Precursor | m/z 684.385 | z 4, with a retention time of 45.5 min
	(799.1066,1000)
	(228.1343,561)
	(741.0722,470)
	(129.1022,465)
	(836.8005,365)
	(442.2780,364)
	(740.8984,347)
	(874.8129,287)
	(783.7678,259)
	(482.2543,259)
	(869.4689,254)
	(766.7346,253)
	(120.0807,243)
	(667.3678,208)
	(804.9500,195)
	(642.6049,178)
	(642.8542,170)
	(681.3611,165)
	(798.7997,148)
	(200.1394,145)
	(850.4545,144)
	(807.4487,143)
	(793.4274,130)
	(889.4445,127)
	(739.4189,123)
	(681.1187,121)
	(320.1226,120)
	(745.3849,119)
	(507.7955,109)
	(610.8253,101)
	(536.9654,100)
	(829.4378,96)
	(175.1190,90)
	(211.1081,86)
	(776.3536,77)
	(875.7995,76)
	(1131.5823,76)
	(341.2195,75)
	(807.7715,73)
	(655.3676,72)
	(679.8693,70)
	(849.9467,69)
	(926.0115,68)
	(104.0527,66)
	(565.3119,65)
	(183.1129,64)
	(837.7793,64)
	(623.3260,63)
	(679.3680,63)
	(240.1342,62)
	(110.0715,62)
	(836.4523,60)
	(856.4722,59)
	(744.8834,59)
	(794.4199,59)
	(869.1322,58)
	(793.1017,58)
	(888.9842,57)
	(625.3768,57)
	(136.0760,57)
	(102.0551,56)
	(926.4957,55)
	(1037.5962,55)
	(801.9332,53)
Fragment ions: imm M 104.0527; imm H 110.0715; imm F 120.0807; y1 175.1190; a2 200.1394; b2-NH3 211.1081; b2 228.1343; b3 341.2195; y8^2 507.7955; y9^2 565.3119; y5 625.3768; y11^2 679.3680; prec-H2O^4 679.8693; y6 739.4189; y12^2 744.8834; y21^3 836.4523; y14^2 849.9467
Best hit: INLPLDRITPLMLDDFKNHLLSR
Posterior probability: 90%
Modifications: none
Explained intensity: 20%
Bond coverage: 10 of 22
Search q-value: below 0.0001
Observed mass: 2733.511 Da
Order not fixed by the main ion series: I1-N2, P4-T9, P10-L11, L13-D14, F16-K17, H19-S22

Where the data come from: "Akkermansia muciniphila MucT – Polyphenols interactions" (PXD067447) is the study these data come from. Organism: Akkermansia muciniphila ATCC BAA-835. Experimental condition: strain: MucT (ATCC BAA-835); material: cells; medium: basal medium; treatment: vehicle control; time: 21 h. Cleavage enzyme: trypsin. Setup: Orbitrap Exploris 480, HCD.